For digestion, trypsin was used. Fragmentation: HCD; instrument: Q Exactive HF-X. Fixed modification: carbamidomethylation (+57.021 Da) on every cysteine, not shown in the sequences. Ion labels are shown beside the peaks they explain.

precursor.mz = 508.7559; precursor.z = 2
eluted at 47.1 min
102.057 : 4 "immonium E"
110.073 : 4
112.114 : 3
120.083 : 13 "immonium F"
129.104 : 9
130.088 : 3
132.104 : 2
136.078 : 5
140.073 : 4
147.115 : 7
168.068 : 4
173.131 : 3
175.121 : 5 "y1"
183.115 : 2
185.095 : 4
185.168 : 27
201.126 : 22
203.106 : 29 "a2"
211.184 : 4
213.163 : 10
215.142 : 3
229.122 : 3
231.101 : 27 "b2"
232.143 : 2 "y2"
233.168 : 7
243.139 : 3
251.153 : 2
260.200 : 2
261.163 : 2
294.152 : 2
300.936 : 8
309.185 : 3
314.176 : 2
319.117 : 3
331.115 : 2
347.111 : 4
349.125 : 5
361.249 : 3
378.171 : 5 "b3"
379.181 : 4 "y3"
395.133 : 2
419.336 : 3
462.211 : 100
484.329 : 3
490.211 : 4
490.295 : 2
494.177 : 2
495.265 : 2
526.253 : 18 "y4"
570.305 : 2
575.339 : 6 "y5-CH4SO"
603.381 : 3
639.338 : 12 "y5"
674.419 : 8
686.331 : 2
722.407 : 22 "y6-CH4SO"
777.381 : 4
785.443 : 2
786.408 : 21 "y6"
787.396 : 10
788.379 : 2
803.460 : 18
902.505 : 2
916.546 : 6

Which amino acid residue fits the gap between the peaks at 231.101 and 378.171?
A residue mass of 147.068, that of phenylalanine (F), matches the observed gap of 147.070.

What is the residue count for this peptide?
A total of 8 residues.

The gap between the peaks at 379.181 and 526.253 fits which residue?
A residue mass of 147.068, that of phenylalanine (F), matches the observed gap of 147.072.

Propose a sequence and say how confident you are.
TEFLFM(ox)GR (0.99)

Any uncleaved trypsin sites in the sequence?
No, none.

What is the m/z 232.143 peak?
For m/z 232.143, the assignment is y2: the last 2 residues (GR), charge 1+.

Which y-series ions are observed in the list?
y1, y2, y3, y4, y5 and y6.